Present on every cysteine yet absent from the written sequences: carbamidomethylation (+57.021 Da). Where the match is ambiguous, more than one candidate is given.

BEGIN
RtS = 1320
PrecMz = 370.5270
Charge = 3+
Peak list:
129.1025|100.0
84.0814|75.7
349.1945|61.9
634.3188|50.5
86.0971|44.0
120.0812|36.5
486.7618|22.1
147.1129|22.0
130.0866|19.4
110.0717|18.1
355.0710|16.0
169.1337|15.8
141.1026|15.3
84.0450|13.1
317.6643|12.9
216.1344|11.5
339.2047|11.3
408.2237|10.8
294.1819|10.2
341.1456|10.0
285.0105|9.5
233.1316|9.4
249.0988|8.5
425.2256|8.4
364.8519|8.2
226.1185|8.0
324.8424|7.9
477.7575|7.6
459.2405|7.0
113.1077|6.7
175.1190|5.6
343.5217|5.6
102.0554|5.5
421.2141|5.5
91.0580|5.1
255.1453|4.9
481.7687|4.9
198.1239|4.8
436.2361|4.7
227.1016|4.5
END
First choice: M[+15.9949]LSKPENFK
Assignment confidence: 99%
Precursor mass error: +0.4 ppm; Intensity explained: 71%; Bonds covered: 6 of 8; Species: Homo sapiens; Order not shown by the fragments: S3-K4, P5-E6
What each peak is:
y1: 147.1129
y2: 294.1819
y3: 408.2237
y5: 634.3188
y5^2: 317.6643
y7^2: 425.2256
y8^2: 481.7687
y1-H2O: 129.1025
y1-NH3: 130.0866
a2: 233.1316
p-CH4SO^3: 349.1945
p-NH3^3: 364.8519
PEN internal: 341.1456
immonium E-H2O: 84.0450
immonium K-NH3: 84.0814
immonium L/I: 86.0971
immonium E: 102.0554
immonium F: 120.0812

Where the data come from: Sample: Homo sapiens. Sample conditions: treatment: SP1 motif DNA; method: label-free. The digest was prepared with trypsin. Fragmentation was carried out by HCD.